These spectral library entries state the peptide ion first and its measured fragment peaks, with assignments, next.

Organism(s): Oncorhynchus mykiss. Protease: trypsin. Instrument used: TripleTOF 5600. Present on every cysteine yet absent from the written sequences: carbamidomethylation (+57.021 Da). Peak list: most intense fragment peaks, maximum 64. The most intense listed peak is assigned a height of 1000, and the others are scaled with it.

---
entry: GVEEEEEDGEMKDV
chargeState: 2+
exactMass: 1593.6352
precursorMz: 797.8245
mass: [233.11, 241.09, 259.09, 260.15, 302.09, 315.14, 325.16, 352.12, 355.18, 361.21, 370.11, 413.12, 415.19, 440.18, 485.15, 492.26, 522.24, 524.20, 548.23, 561.17, 629.26, 651.31, 658.31, 661.23, 678.30, 741.41, 793.35, 805.28, 831.33, 904.37, 917.33, 919.36, 922.41, 934.36, 981.51, 1033.44, 1051.40, 1051.47, 1053.46, 1053.51, 1109.49, 1135.55, 1174.39, 1180.46, 1193.40, 1291.50, 1304.50, 1309.51, 1310.55, 1321.45, 1321.53, 1438.54, 1460.51]
intensity: [368, 504, 1000, 613, 245, 245, 245, 374, 245, 375, 368, 374, 368, 368, 251, 251, 245, 245, 251, 130, 245, 245, 245, 245, 245, 245, 491, 245, 368, 245, 245, 245, 498, 368, 374, 245, 504, 123, 130, 245, 368, 245, 251, 368, 245, 253, 245, 491, 245, 123, 245, 368, 130]
assignment: ["y2", null, null, null, null, null, null, null, null, "y3", null, null, "b4", null, null, null, null, null, null, null, null, null, null, null, "y6", null, "y7", null, null, "y8-H2O", "b8", null, null, null, null, null, null, null, null, null, null, null, null, "y10", null, "y11-H2O", null, "y11", null, null, null, "y12", "b13-NH3"]
Confidence: confident, 99%

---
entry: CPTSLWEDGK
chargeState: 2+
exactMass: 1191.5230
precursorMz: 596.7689
mass: [204.13, 213.07, 225.09, 226.09, 228.12, 230.09, 232.13, 241.06, 258.09, 316.13, 319.16, 355.08, 357.06, 359.13, 393.11, 396.12, 411.13, 448.21, 517.26, 524.22, 541.24, 565.32, 588.27, 634.28, 717.35, 747.36, 748.38, 829.36, 834.41, 844.41, 874.38, 891.40, 892.44, 917.42, 935.44, 936.45, 945.46, 961.48, 964.47, 1032.50, 1032.52, 1033.48, 1046.44, 1145.64, 1174.53, 1192.52, 1359.00, 1491.72]
intensity: [272, 276, 135, 68, 68, 169, 68, 102, 102, 135, 306, 125, 102, 274, 102, 103, 171, 377, 23, 121, 135, 102, 33, 732, 68, 310, 69, 102, 480, 102, 137, 68, 68, 102, 413, 68, 103, 68, 91, 342, 148, 70, 68, 69, 205, 1000, 34, 36]
assignment: ["y2", null, null, null, null, null, null, null, "b2", "WE internal", "y3", null, null, "b3", null, null, null, "y4", null, null, "b5-H2O", null, null, "y5", null, "y6", null, null, "y7", null, "b7", null, null, "y8-H2O", "y8", null, null, null, null, "y9", null, null, "b9", null, null, "precursor", null, null]
Confidence: confident, 99%

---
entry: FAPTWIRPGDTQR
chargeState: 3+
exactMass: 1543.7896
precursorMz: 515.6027
mass: [215.13, 219.11, 230.12, 243.14, 244.14, 246.13, 248.07, 272.18, 274.12, 367.19, 369.17, 386.22, 404.22, 411.23, 415.22, 441.76, 442.90, 498.24, 620.30, 644.35, 654.85, 655.34, 663.85, 673.32, 699.38, 715.88, 725.38, 737.38, 744.44, 768.38, 769.41, 812.39, 826.42, 898.43, 908.48, 923.46, 925.43, 925.49, 928.46, 942.50, 1027.56, 1029.60, 1068.57, 1111.61, 1128.59, 1134.55, 1147.61, 1152.58, 1170.62, 1195.58, 1212.65, 1229.64]
intensity: [14, 96, 14, 14, 14, 28, 14, 43, 35, 36, 21, 21, 186, 21, 29, 28, 453, 28, 71, 42, 46, 57, 1000, 158, 57, 28, 42, 39, 28, 28, 21, 28, 43, 43, 21, 93, 14, 70, 14, 107, 14, 181, 18, 29, 287, 21, 14, 28, 14, 35, 14, 399]
assignment: [null, null, null, null, null, null, null, null, null, null, null, "y3-H2O", "y3", null, "y7^2+", null, "y11^3+", null, null, null, null, "y11-NH3^2+", "y11^2+", "y6", null, null, null, null, null, null, null, "y7-NH3", null, null, null, null, null, "y8-NH3", null, "y8", null, null, null, null, "y9", null, null, null, null, null, null, "y10"]
Confidence: confident, 99%